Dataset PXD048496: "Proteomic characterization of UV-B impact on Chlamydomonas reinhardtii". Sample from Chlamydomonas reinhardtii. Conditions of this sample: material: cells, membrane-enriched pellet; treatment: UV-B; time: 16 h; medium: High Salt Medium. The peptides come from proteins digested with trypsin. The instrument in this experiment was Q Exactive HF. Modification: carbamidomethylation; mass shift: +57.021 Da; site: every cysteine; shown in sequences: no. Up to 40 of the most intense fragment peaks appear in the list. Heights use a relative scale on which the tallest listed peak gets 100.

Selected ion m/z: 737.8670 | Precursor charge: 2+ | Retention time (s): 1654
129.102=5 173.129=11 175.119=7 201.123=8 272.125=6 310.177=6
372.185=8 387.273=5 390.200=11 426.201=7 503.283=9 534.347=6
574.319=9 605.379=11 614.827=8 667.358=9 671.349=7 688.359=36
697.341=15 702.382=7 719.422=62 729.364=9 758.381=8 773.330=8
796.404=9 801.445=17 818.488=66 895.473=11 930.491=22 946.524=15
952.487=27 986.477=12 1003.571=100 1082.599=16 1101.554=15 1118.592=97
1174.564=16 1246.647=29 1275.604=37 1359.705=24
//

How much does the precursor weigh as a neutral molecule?
Applying (m/z − 1.00728) × 2 yields 1473.719 Da.

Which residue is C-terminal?
Arginine, written R.

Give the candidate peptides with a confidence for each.
NNQDGQVNAFIVR
Confidence: 0.90
Not ruled out: none close

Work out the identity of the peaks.
175.119	y1
387.273	y3
534.347	y4
605.379	y5
614.827	y11-18^2
719.422	y6
729.364	precursor-17^2
818.488	y7
1003.571	y9
1101.554	y10-17
1118.592	y10
1246.647	y11

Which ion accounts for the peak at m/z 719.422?
m/z 719.422 is y6: the last 6 residues (NAFIVR), charge 1+.

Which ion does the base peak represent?
You are looking at y9 at m/z 1003.571, which corresponds to the last 9 residues (GQVNAFIVR), charge 1+.

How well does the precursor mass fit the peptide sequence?
By calculation the m/z is 737.8735, which means an error of -8.8 ppm.